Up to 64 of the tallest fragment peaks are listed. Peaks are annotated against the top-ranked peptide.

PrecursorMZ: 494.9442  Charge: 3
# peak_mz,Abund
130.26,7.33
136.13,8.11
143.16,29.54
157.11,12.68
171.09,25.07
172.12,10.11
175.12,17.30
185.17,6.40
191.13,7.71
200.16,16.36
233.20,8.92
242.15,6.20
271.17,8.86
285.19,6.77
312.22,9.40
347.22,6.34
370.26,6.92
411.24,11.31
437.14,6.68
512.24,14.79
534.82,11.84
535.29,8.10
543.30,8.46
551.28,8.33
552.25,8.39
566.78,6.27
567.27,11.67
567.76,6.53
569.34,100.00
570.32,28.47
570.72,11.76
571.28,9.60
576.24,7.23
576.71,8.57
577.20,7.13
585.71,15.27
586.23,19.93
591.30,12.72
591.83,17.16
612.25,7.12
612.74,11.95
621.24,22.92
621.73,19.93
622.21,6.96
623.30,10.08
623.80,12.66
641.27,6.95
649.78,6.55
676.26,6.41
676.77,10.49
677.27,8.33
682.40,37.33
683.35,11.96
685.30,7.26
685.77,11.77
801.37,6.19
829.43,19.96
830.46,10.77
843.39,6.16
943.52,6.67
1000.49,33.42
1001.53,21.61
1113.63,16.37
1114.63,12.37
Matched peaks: 175.12: y1 | 312.22: y2 | 411.24: y3 | 512.24: y4 | 569.34: y5 | 285.19: y5++ | 682.40: y6 | 829.43: y7 | 943.52: y8 | 1000.49: y9 | 1113.63: y10 | 621.24: y11++ | 171.09: b2 | 242.15: b3 | 370.26: b4 | 801.37: b8 | 586.23: b12++ | 551.28: y5-H2O | 552.25: y5-NH3 | 612.25: y11-H2O++ | 143.16: a2 | 570.32: y5 M+1 | 683.35: y6 M+1 | 830.46: y7 M+1 | 1001.53: y9 M+1 | 1114.63: y10 M+1
Best match: VAAQIGNFLGTVHR
Match probability: 99%
Modified residues: none
Elemental formula: C66H107N21O18
Intensity explained: 58%
Bonds covered: 12 of 13
Protein: Aminoglycoside phosphotransferase domain-containing protein (Tery_0221, Q119W5)
Protein positions: 136-149
Residues whose order the peaks leave open: V1-A2

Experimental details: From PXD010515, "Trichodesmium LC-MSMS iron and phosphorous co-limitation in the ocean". The sample was sourced from Trichodesmium erythraeum IMS101. Proteins extracted, embedded in polyacrylamide tube gel, reduced, alkylated, trypsin digested, peptides extracted; label-free LC-MS/MS on Orbitrap Fusion. Sample conditions: strain: IMS101. Protein digestion was performed with trypsin. Instrument | Orbitrap Fusion. Low-resolution MS/MS; allow 0.5 m/z on fragment masses.